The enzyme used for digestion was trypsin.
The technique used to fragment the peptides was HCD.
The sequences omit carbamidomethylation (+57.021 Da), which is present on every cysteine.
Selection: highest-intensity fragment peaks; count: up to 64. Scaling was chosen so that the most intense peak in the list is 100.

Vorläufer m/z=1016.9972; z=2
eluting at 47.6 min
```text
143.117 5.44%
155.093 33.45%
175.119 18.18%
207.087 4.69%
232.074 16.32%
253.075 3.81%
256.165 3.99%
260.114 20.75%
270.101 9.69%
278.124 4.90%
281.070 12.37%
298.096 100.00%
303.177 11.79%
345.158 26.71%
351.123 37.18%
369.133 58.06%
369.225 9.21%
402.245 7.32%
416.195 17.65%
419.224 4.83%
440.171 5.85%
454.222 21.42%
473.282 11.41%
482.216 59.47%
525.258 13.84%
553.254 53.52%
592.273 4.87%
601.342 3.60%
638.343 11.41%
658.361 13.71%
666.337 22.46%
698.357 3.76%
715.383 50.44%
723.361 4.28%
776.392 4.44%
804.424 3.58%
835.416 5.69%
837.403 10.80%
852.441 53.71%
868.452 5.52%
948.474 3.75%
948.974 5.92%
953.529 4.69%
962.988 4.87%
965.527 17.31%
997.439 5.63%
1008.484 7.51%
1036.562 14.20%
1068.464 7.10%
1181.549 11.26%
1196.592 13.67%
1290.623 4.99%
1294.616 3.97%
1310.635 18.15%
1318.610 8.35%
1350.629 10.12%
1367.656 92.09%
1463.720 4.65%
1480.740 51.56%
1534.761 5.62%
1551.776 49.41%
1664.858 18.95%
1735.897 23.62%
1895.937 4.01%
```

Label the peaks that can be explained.
y1: 175.12
y2: 303.18
y3: 402.25
y4: 473.28
y5: 601.34
y6: 658.36
y7: 715.38
y8: 852.44
y9: 965.53
y10: 1036.56
y11: 1196.59
y12: 1310.64
y13: 1367.66
y14: 1480.74
y15: 1551.78
y15^2: 776.39
y16: 1664.86
y17: 1735.90
y17^2: 868.45
y18: 1895.94
y18^2: 948.47
b2: 298.10
b3: 369.13
b4: 482.22
b5: 553.25
b6: 666.34
b7: 723.36
b8: 837.40
b9: 997.44
b10: 1068.46
b11: 1181.55
b12: 1318.61
y7-17: 698.36
y8-17: 835.42
y13-17: 1350.63
y14-17: 1463.72
y15-17: 1534.76
b3-18: 351.12
a2: 270.10
a4: 454.22
a5: 525.26
a6: 638.34
a12: 1290.62
parent-17^2: 1008.48
int(CA): 232.07
int(ALA): 256.17
int(CAL): 345.16
int(CALA): 416.20
y18^2 13C: 948.97

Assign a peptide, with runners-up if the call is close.
HCALALGNCALHGGQAVQR
Posterior probability: 0.99
Close rivals: n/a

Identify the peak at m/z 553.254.
m/z 553.254 corresponds to b5, i.e. the first 5 residues (HCALA), charge 1+.

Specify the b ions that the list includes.
b2, b3, b4, b5, b6, b7, b8, b9, b10, b11 and b12.